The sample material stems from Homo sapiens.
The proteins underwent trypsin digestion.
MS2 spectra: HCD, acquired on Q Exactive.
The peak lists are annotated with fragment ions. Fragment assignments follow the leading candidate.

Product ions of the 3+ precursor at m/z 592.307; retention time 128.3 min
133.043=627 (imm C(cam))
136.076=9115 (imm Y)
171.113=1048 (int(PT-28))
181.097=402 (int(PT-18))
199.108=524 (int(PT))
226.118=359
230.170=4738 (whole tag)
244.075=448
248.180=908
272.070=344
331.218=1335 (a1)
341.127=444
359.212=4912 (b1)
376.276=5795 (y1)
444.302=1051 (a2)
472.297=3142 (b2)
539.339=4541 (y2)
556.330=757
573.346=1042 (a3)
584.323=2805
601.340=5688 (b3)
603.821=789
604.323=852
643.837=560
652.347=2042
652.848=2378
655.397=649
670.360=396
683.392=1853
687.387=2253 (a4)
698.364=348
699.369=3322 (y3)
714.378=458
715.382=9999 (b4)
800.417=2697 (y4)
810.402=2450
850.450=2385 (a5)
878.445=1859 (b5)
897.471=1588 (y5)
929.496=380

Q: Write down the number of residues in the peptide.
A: A total of 10 residues.

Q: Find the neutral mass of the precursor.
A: 1773.899 Da, obtained as 3 × (m/z − 1.00728).

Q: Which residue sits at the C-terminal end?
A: Residue: lysine (K).

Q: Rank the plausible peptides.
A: [TMT6plex]-EIENYPTC[Carbamidomethyl]YK[TMT6plex], probability 99%

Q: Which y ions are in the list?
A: y1, y2, y3, y4 and y5.

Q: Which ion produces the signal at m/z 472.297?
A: You are looking at b2 at m/z 472.297, which corresponds to the first 2 residues (EI), charge 1+.

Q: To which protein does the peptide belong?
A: Gamma-soluble NSF attachment protein (NAPG, Q99747), residues 186 to 195.